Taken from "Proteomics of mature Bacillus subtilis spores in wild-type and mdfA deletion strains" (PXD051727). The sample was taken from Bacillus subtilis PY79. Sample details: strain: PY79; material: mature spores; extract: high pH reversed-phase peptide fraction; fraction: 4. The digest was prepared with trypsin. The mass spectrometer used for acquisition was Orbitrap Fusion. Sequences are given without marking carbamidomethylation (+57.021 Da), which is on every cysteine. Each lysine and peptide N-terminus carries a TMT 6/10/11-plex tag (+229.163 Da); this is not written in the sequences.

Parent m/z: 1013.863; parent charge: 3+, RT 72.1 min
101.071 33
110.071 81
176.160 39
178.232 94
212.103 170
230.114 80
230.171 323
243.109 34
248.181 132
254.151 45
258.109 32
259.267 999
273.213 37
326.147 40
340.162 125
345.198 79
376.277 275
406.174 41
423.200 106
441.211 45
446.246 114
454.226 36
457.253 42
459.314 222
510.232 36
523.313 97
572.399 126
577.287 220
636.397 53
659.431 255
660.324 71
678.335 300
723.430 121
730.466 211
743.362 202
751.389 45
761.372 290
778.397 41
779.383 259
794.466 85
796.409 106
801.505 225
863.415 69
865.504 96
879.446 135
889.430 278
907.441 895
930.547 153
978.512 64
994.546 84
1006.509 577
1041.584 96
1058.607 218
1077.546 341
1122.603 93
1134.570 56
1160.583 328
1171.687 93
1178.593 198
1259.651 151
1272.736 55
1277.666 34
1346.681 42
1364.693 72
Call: DTMTTQVATVSPNQTIQEAASLM[+15.9949]K, very high, 99%
Mods: oxidation on M23
Formula: C122[13C]8H221N31[15N]2O45S2
Calculated monoisotopic mass: 3038.5670 Da
Matched intensity: 77%
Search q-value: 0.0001
Protein match: CBS domain-containing protein YhcV (yhcV, P54606)
Residues: 6-29
Species: Bacillus subtilis
Neutral mass: 3038.567 Da
Peak identities: [(376.277, "y1"), (523.313, "y2"), (636.397, "y3"), (723.430, "y4"), (794.466, "y5"), (865.504, "y6"), (994.546, "y7"), (1122.603, "y8"), (345.198, "b1"), (446.246, "b2"), (577.287, "b3"), (678.335, "b4"), (779.383, "b5"), (907.441, "b6"), (1006.509, "b7"), (1077.546, "b8"), (1178.593, "b9"), (1277.666, "b10"), (1364.693, "b11"), (459.314, "y2-CH4SO"), (572.399, "y3-CH4SO"), (659.431, "y4-CH4SO"), (730.466, "y5-CH4SO"), (801.505, "y6-CH4SO"), (930.547, "y7-CH4SO"), (1058.607, "y8-CH4SO"), (1171.687, "y9-CH4SO"), (1272.736, "y10-CH4SO"), (660.324, "b4-H2O"), (761.372, "b5-H2O"), (889.430, "b6-H2O"), (1160.583, "b9-H2O"), (1259.651, "b10-H2O"), (1346.681, "b11-H2O"), (751.389, "a5"), (879.446, "a6"), (978.512, "a7"), (212.103, "internal PN"), (230.114, "internal TQ"), (243.109, "internal NQ"), (258.109, "internal QE"), (340.162, "internal PNQ"), (441.211, "internal PNQT"), (101.071, "imm. Q"), (230.171, "intact tag")]